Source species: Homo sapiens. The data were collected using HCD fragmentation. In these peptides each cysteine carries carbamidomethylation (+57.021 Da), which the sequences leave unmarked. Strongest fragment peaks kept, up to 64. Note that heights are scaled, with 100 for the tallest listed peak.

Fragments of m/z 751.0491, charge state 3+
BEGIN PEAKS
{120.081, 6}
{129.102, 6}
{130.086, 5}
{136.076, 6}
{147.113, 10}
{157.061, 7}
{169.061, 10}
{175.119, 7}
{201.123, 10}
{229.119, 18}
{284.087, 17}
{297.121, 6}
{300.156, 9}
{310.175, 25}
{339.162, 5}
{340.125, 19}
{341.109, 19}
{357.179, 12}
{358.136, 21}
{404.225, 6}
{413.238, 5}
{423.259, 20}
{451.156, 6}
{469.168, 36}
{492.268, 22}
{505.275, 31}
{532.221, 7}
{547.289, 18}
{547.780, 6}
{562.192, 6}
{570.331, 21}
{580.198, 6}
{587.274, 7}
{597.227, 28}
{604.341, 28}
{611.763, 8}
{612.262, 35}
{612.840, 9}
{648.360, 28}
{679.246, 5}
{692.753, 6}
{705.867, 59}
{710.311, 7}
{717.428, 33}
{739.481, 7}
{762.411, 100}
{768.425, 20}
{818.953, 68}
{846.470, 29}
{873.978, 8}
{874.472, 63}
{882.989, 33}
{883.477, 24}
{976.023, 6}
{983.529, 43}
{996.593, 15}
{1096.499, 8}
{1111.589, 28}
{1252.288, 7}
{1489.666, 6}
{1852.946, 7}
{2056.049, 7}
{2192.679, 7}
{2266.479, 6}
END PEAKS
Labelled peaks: 175.119 y1; 404.225 y3; 505.275 y4; 604.341 y5; 717.428 y6; 846.470 y7; 983.529 y8; 492.268 y8++; 1111.589 y9; 612.840 y10++; 648.360 y11++; 705.867 y12++; 762.411 y13++; 818.953 y14++; 882.989 y15++; 547.289 y9-H2O++; 547.780 y9-NH3++; 873.978 y15-H2O++; 874.472 y15-NH3++; 169.061 b2-H2O; 284.087 b3-H2O; 341.109 b4-H2O; 469.168 b5-H2O; 597.227 b6-H2O; 710.311 b7-H2O; 201.123 int(VT); 229.119 int(LD); 300.156 int(LDA); 358.136 int(GDGQ); 413.238 int(LLDA)
Hits:
1. EGDGQQLLDALQHELVTTQR: confident
PTMs: none
Elemental formula: C94H155N29O35
Precursor mass error: +0.6 ppm
Cleavages seen: 14 of 19
Protein match: HAUS augmin-like complex subunit 8 (HAUS8, Q9BT25)
Protein positions: 255-274
Species: Homo sapiens